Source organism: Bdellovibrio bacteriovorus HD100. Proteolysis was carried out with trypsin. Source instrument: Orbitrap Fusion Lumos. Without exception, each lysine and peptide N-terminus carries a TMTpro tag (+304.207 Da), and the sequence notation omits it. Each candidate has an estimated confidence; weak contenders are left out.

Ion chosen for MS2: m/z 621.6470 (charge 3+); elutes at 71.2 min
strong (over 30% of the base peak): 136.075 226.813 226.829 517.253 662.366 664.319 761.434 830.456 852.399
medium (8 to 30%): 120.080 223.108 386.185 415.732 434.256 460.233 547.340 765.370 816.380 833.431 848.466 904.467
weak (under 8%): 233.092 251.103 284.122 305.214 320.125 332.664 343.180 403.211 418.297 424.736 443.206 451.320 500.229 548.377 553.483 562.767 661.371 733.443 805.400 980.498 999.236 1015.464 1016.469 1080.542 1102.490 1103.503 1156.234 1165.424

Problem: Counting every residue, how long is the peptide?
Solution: Length: 14 residues.

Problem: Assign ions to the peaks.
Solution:
403.211: y3
460.233: y4
517.253: y5
664.319: y6
332.664: y6 2+
765.370: y7
852.399: y8
1015.464: y9
1102.490: y10
434.256: b1
547.340: b2
662.366: b3
761.434: b4
848.466: b5
386.185: y3-NH3
443.206: y4-NH3
500.229: y5-NH3
830.456: b5-H2O
1080.542: b7-H2O
733.443: a4
223.108: int(SY-CO)
233.092: int(SY-H2O)
251.103: int(SY)
120.080: imm(F)
136.075: imm(Y)
305.214: cleaved tag
1016.469: y9 iso1
1103.503: y10 iso1

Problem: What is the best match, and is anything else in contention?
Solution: EIDVSYSTFGGPMR
How sure: 99%
Runners-up: nothing close

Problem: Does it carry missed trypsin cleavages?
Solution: There are none.

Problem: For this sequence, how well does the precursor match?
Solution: theoretical_mz=621.6474; error=-0.7 ppm.

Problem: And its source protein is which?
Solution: Uncharacterized protein (Bd1668, Q6MMG3), residues 224 to 237.

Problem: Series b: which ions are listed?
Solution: b1, b2, b3, b4 and b5.